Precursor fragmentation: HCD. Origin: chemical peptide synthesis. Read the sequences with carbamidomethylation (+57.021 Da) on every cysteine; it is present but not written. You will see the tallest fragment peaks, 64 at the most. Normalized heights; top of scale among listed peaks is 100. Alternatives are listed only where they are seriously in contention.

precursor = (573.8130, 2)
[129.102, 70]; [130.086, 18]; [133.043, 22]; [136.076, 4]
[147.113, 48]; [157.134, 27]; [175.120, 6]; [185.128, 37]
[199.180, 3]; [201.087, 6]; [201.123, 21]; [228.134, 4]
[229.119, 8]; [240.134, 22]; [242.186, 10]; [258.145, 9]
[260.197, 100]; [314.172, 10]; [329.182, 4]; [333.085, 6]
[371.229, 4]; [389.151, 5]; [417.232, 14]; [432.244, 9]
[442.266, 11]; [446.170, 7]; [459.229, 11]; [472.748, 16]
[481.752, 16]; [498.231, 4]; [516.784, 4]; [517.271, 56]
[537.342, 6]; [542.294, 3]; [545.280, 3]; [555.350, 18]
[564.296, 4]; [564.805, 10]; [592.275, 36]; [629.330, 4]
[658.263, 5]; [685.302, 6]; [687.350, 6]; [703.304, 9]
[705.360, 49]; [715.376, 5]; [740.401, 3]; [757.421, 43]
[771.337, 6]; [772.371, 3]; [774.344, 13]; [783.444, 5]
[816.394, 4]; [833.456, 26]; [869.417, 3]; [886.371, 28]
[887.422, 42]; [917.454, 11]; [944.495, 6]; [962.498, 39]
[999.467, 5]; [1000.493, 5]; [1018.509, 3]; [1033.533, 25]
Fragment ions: y1 147.113, y2 260.197, y4 432.244, y5 592.275, y6 705.360, y7 833.456, y7++ 417.232, y8 962.498, y8++ 481.752, y9 1033.533, y9++ 517.271, b2 185.128, b3 314.172, b4 442.266, b5 555.350, b6 715.376, b8 887.422, y1-H2O 129.102, y1-NH3 130.086, y2-H2O 242.186, y6-H2O 687.350, y8-H2O 944.495, y8-H2O++ 472.748, b5-H2O 537.342, b8-H2O 869.417, a2 157.134, prec-H2O++ 564.805, internal AE 201.087, internal DL-CO 201.123, internal DL 229.119, internal EK-H2O 240.134, internal EK 258.145, internal AEK 329.182, internal CGD 333.085, internal EKI 371.229, internal ICGD 446.170, immonium C(cam) 133.043
Interpretation: IAEKICGDLK (0.99)
PTMs: only the fixed ones
Monoisotopic mass: 1145.6114 Da
Mass error: +0.0 ppm
Residues whose order the peaks leave open: G7-D8